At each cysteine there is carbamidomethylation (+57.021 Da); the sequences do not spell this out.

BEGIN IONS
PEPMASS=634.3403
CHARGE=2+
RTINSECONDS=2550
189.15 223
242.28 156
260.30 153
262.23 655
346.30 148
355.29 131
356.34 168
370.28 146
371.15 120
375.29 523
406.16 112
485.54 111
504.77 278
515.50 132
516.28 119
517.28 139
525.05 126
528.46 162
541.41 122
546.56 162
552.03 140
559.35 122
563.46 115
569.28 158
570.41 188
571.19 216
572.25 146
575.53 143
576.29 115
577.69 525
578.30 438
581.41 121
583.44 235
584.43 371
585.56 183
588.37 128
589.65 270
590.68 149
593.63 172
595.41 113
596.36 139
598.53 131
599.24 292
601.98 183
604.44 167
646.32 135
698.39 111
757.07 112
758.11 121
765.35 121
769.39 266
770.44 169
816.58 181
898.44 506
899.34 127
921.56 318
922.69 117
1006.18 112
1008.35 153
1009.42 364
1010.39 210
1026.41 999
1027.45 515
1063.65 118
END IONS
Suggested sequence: LKQEEFFGAAK
Assignment confidence: confident, 99%
Modifications: none
Molecular formula: C59H90N14O17
Calculated mass: 1266.6608 Da
Matched intensity: 26%
Bonds covered: 5 of 10
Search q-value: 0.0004
Order taken from the database: E5-F7, G8-K11
Matched peaks: 242.28 b2, 346.30 y4, 370.28 b3, 577.69 y10++, 769.39 y7, 770.44 y7 M+1, 898.44 y8, 899.34 y8 M+1, 1026.41 y9, 1027.45 y9 M+1

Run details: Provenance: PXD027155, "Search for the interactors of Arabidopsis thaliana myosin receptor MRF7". Origin (species): Arabidopsis thaliana. Recorded for this sample: strain: Col-0; material: whole seedlings; genotype: wild type; treatment: GFP-Trap pull-down; time: 2 weeks; medium: half-strength MS agar; extract: GFP-Trap co-immunoprecipitate, in-gel trypsin digest. Protease: trypsin. The peptide ions were fragmented by CID; the mass spectrometer was LTQ Orbitrap Velos. Low-resolution MS/MS; allow 0.5 m/z on fragment masses.